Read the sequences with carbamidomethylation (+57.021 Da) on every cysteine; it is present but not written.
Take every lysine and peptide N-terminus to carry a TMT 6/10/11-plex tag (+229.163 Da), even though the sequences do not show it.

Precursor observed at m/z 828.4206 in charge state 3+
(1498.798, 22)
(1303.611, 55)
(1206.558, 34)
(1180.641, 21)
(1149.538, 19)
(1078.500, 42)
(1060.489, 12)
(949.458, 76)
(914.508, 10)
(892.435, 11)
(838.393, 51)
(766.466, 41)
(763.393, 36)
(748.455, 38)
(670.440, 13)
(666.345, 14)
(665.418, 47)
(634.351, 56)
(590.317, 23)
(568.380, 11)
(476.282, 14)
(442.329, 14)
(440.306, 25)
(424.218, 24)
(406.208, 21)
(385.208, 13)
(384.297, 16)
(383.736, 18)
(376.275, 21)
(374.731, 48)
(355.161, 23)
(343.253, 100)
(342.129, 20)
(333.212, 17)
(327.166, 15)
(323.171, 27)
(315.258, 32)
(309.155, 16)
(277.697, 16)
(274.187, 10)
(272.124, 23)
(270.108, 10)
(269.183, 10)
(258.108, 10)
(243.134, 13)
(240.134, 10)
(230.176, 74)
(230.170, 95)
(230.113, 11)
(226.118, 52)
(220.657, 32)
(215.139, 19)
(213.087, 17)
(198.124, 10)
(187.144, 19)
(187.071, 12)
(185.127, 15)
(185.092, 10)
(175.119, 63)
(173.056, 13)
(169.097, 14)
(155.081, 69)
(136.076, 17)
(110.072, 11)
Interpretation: LPPQTLEGDPGAEGEEGTTTVR
Match confidence: confident, 99%
Lower-ranked matches: none
Molecular formula: C102[13C]4H172N27[15N]O40 | Calculated mass: 2482.2390 Da | Bond coverage: 15 of 21 | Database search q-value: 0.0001 | Protein match: 7SK snRNA methylphosphate capping enzyme (MEPCE, Q7L2J0) | Residues: 497-518 | Protein's organism: Homo sapiens | Stretches of unproven order: P3-Q4, L6-D9, G17-T18
Fragment annotation:
155.081  int. PG
173.056  int. GD
175.119  y1
185.092  int. DP-CO
187.071  int. EG
187.144  int. TL-CO
198.124  int. PQ-CO
213.087  int. DP
215.139  int. TL
226.118  int. PQ
230.113  int. QT
230.170  intact tag
243.134  int. LE
258.108  int. GAE
270.108  int. GDP
274.187  y2
309.155  int. PQT-H2O
315.258  a1
323.171  int. PPQ
327.166  int. PQT
343.253  b1
355.161  int. PGAE
424.218  int. PPQT
440.306  b2
476.282  y4
634.351  y6
665.418  b4
666.345  int. PPQTLE
748.455  b5-H2O
763.393  y7
766.466  b5
892.435  y8
949.458  y9
1060.489  y10-H2O
1078.500  y10
1149.538  y11
1180.641  b9
1206.558  y12
1303.611  y13

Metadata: The sample was prepared from Homo sapiens. Recorded for this sample: run type: fraction series; material: cells; fraction: 1. The protease used was trypsin. Fragment spectra were generated by HCD and measured on Q Exactive HF.